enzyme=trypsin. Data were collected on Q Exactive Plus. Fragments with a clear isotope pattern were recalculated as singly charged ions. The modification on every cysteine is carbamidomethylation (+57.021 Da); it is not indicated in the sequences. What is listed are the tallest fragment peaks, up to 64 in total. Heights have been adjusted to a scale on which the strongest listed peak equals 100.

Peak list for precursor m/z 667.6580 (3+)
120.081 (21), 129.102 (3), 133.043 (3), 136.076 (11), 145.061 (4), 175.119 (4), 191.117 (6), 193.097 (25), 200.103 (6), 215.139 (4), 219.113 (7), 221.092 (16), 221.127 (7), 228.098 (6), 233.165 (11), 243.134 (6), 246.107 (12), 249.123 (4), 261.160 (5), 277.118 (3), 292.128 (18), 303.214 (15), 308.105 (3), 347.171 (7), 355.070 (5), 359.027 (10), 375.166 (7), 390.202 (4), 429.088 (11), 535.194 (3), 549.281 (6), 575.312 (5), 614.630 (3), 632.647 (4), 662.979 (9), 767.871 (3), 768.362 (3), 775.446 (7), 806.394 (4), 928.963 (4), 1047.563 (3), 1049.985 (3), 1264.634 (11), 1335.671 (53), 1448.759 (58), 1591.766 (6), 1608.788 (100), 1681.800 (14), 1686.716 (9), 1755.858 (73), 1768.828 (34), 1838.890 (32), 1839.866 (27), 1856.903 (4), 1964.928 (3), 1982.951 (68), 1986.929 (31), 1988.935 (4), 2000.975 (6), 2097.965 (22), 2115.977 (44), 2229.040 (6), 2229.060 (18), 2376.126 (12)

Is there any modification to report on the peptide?
No.

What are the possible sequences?
SGTFCLADTCLLLMDKR, secure, 99%

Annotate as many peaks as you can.
175.119 = y1, 303.214 = y2, 549.281 = y4, 775.446 = y6, 575.312 = y9^2+, 1264.634 = y10, 1335.671 = y11, 1448.759 = y12, 1608.788 = y13, 1755.858 = y14, 1856.903 = y15, 928.963 = y15^2+, 145.061 = b2, 246.107 = b3, 1591.766 = y13-NH3, 1838.890 = y15-H2O, 1839.866 = y15-NH3, 228.098 = b3-H2O, 375.166 = b4-H2O, 535.194 = b5-H2O, 221.127 = int TF-CO, 249.123 = int TF, 308.105 = int FC, 120.081 = immonium F, 133.043 = immonium C(cam)

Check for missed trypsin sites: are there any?
1, located after K16.

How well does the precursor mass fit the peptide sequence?
By calculation the m/z is 667.6583, which means an error of -0.4 ppm.